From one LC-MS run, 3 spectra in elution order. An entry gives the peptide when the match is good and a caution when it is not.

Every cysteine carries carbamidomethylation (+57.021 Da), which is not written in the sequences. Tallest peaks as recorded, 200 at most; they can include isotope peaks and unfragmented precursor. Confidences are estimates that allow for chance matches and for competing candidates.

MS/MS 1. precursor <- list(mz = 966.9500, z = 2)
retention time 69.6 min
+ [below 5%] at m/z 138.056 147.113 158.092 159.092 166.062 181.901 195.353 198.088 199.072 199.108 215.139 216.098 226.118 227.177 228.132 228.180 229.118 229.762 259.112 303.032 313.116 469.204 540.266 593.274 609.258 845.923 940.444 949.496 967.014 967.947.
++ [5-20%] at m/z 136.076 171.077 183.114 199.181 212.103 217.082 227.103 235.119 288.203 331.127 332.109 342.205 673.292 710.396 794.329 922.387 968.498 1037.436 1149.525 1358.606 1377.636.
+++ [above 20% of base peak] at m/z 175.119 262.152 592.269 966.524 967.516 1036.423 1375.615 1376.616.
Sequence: LLDTNPEINQSDSQDSR via the M+1 peak, 0.65; LLDTN(deam)PEINQSDSQDSR, 0.25
What each peak is (first sequence): 158.092 y1-NH3; 175.119 y1; 198.088 int(TN-H2O); 199.072 int(DT-H2O); 199.108 int(PE-CO); 199.181 a2; 212.103 int(NP); 216.098 int(TN); 217.082 int(DT); 227.103 int(PE); 227.177 b2; 229.118 int(LD); 262.152 y2; 313.116 int(DTN-H2O); 331.127 int(DTN); 342.205 b3; 540.266 b5-NH3; 592.269 y5; 593.274 y5 iso1; 794.329 y7; 922.387 y8; 1036.423 y9; 1149.525 y10; 1375.615 y12; 1376.616 y12 iso1

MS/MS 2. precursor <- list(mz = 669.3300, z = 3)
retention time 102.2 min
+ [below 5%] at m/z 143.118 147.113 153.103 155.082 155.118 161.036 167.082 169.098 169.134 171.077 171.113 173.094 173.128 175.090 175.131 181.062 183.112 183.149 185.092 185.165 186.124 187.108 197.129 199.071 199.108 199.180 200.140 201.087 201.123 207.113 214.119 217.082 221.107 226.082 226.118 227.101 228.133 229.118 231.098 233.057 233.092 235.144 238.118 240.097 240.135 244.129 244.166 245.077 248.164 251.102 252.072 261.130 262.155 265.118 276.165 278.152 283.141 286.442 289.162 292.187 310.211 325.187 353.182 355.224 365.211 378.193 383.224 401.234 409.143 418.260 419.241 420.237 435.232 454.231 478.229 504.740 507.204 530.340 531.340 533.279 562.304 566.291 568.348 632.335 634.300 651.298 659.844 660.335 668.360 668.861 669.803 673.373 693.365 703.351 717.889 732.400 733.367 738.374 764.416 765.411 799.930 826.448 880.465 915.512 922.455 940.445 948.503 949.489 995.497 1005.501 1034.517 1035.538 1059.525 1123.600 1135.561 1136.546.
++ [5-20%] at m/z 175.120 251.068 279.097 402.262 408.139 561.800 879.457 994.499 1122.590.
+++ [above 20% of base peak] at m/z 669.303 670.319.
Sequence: YDEYVNVKDFSDKINR via the M+1 peak, 0.90
Chemical formula: C89H133N23O30 | Bonds covered: 9 of 15
What each peak is: 175.120 y1; 251.102 a2; 279.097 b2; 289.162 y2; 408.139 b3; 409.143 b3 iso1; 478.229 int(KDFS); 530.340 y4; 531.340 y4 iso1; 533.279 y13+++; 561.800 y9++; 562.304 y9++ iso1; 659.844 y11-NH3++; 717.889 y12++; 732.400 y6; 994.499 y8; 995.497 y8 iso1; 1122.590 y9; 1123.600 y9 iso1

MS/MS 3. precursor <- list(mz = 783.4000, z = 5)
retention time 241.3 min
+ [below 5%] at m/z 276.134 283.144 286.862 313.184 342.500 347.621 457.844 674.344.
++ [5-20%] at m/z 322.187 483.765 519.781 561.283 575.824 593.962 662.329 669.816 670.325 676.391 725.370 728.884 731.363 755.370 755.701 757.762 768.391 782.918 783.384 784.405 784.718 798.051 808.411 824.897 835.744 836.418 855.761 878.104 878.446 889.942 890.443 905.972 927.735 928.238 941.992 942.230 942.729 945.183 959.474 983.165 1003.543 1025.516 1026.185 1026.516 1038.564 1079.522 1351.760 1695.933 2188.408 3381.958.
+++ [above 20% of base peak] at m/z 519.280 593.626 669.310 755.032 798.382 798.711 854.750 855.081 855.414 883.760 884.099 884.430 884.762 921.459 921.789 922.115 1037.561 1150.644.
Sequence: FGAQLAHIQALISGIEAQLGDVRADSERQNQEYQR via the M+1 peak, 0.65; FGAQLAHIQALISGIEAQ(deam)LGDVRADSERQNQEYQR, 0.25
What each peak is (first sequence): 276.134 b3; 322.187 int(LAH); 483.765 b9++; 519.280 b10++; 519.781 b10++ iso1; 561.283 y8++; 575.824 b11++; 593.626 y14+++; 593.962 y14+++ iso1; 669.310 y10++; 669.816 y10++ iso1; 725.370 b7; 731.363 y18+++; 755.032 y19+++; 755.370 y19+++ iso1; 755.701 y19+++ iso2; 798.051 y20+++; 798.382 y20+++ iso1; 798.711 y20+++ iso2; 835.744 y21+++; 854.750 y22+++; 855.081 y22+++ iso1; 855.414 y22+++ iso2; 883.760 y23+++; 884.099 y23+++ iso1; 884.430 y23+++ iso2; 884.762 y23+++ iso3; 889.942 y14++; 890.443 y14++ iso1; 921.459 y24+++; 921.789 y24+++ iso1; 1025.516 y27+++; 1037.561 b10; 1038.564 b10 iso1; 1150.644 b11

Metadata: The origin of the sample is Homo sapiens. Recorded for this sample: material: colon mucosa biopsy (sigmoid); clinical group: ulcerative colitis (non-inflamed tissue); method: nanoLC C18, Q Exactive Plus, positive DDA, label-free. Digestion was done with trypsin. Fragmentation type: HCD.